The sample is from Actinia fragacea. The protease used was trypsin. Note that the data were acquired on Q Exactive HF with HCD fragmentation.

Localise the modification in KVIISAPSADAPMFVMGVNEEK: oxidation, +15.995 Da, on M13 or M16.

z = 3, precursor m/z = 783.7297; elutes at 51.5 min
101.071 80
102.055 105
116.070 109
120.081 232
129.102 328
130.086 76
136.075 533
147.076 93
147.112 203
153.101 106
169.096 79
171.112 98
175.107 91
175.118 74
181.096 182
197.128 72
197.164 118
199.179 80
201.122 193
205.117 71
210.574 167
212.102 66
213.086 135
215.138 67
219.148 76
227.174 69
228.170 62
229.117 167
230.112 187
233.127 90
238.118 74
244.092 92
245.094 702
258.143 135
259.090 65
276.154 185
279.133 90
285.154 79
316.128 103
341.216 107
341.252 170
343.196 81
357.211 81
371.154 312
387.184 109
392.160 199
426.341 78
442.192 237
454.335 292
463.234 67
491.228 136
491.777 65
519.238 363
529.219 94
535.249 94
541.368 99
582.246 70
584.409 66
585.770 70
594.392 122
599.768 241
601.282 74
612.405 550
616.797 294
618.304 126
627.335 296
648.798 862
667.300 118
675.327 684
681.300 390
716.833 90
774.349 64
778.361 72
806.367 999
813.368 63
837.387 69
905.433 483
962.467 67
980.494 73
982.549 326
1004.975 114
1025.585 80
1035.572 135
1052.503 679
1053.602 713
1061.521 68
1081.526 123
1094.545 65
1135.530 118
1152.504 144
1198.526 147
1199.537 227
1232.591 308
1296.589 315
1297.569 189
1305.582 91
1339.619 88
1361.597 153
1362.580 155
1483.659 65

M13 is the modified position, so the peptide reads KVIISAPSADAPM[+15.9949]FVMGVNEEK. The observation of y(7) at 806.367 and y(8) at 905.433 is consistent with M13 and inconsistent with M16.

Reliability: 0.99
Peaks accounted for:
102.055  imm(E)
120.081  imm(F)
129.102  y(1)-H2O
130.086  y(1)-NH3
147.112  y(1)
169.096  internal AP
199.179  internal II-CO
201.122  internal IS
227.174  internal II
228.170  b(2)
244.092  internal NE
245.094  internal PM[+15.9949]
258.143  y(2)-H2O
259.090  internal EE
276.154  y(2)
341.252  b(3)
371.154  internal PSAD
387.184  y(3)-H2O
392.160  internal PM[+15.9949]F
426.341  a(4)
442.192  internal PSADA
454.335  b(4)
491.228  internal PM[+15.9949]FV
491.777  b(10)²⁺
519.238  y(4)
541.368  b(5)
584.409  a(6)
594.392  b(6)-H2O
601.282  y(5)-NH3
612.405  b(6)
616.797  y(11)-CH4SO²⁺
618.304  y(5)
648.798  y(11)²⁺
675.327  y(6)
806.367  y(7)
905.433  y(8)
982.549  b(10)
1004.975  y(19)²⁺
1035.572  b(11)-H2O
1052.503  y(9)
1199.537  y(10)
1232.591  y(11)-CH4SO
1296.589  y(11)